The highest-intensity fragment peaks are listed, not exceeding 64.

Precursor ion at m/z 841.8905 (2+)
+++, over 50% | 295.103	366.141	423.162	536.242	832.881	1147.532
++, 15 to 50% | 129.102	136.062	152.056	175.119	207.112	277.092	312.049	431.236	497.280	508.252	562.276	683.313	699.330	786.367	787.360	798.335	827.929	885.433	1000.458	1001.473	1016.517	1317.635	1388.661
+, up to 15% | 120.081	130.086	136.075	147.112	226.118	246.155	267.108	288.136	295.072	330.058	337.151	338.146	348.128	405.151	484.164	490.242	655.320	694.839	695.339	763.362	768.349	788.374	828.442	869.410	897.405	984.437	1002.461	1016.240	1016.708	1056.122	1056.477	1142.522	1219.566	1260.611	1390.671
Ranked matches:
1) (fo)-EHAGLFDVSHMGQAR (confidence 90%)
Modified residues: formylation on the N-terminus; Formula: C71H107N23O23S; Explained intensity: 68%; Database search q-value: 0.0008; Source protein: aminomethyltransferase (gcvT, A0A0H3CD57); Residues the ladder does not order: G12-Q13
Labelled peaks:
ion	m/z
immonium F	120.081
y1	175.119
y2	246.155
a2	267.108
b2-H2O	277.092
b2	295.103
a3	338.146
b3-H2O	348.128
b3	366.141
b4-H2O	405.151
b4	423.162
y4	431.236
a5	508.252
b5	536.242
y5	562.276
a6	655.320
b6	683.313
y13++	694.839
y6	699.330
y14++	763.362
y7-H2O	768.349
y7	786.367
b7	798.335
p-H2O++	832.881
a8	869.410
y8	885.433
b8	897.405
b9	984.437
y9	1000.458
y10	1147.532
y11	1260.611
y12	1317.635
y13	1388.661

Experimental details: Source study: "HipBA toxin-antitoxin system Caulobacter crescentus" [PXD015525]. Sample organism: Caulobacter vibrioides NA1000. Recorded for this sample: strain: NA1000; material: cells; genotype: wild type; time: exponential phase; medium: PYE; extract: SCX fraction, IMAC phosphopeptide enrichment. The proteins were cleaved with trypsin. Tandem mass spectra were obtained on Q Exactive by means of HCD fragmentation.